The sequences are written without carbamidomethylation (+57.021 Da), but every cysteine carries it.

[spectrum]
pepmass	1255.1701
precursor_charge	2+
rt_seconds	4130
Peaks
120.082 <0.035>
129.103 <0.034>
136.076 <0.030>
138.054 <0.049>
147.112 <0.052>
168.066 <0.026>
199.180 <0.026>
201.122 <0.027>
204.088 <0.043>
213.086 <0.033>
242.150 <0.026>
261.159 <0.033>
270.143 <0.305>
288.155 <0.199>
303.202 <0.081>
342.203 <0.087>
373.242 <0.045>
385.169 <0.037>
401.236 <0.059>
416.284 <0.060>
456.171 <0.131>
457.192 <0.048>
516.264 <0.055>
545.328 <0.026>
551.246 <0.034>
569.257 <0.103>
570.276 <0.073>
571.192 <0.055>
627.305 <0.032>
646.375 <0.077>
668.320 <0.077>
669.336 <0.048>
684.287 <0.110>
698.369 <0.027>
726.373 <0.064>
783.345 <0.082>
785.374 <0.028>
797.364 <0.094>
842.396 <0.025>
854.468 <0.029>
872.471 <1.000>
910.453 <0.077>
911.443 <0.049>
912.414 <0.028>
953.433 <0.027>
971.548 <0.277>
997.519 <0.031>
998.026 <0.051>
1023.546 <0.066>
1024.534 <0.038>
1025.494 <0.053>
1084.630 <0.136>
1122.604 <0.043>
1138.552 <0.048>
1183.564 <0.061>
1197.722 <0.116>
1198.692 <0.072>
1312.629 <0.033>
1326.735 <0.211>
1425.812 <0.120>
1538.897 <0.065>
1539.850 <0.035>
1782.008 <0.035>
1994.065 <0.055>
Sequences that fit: {"SSLIDPDGGELVELIVPETEIGVK": "firm"}
Mods: none | Calculated monoisotopic mass: 2508.3211 Da | Error: +1.8 ppm | Matched intensity: 72% | Bonds covered: 18 of 23 | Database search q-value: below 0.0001
Peak annotations: y1 = 147.112, y3 = 303.202, y4 = 416.284, y5 = 545.328, y6 = 646.375, y8 = 872.471, y9 = 971.548, y10 = 1084.630, y11 = 1197.722, y12 = 1326.735, y13 = 1425.812, y14 = 1538.897, y17 = 1782.008, y19 = 1994.065, y19++ = 997.519, b3 = 288.155, b4 = 401.236, b5 = 516.264, b8 = 785.374, b9 = 842.396, b12 = 1183.564, b13 = 1312.629, y1-H2O = 129.103, y8-H2O = 854.468, b3-H2O = 270.143, b10-H2O = 953.433, a4 = 373.242, int. SL = 201.122, int. DP = 213.086, int. LID = 342.203, int. PDGGE = 456.171, int. PETE = 457.192, int. PDGGEL = 569.257, int. PETEI = 570.276, y19++ isotope = 998.026

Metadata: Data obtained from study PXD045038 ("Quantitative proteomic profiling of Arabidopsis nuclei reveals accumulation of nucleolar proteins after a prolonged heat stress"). The biological source of the sample is Arabidopsis thaliana. The study asks how heat stress changes the nuclear proteome of Arabidopsis seedlings. Nuclei were isolated from 15-day-old Col-0 seedlings at 22 °C, after 37 °C for 4 h or 24 h, and after 24 h recovery at 22 °C, with three biological replicates each, and analysed by label-free quantification. enzyme=trypsin. The data come from Q Exactive Plus.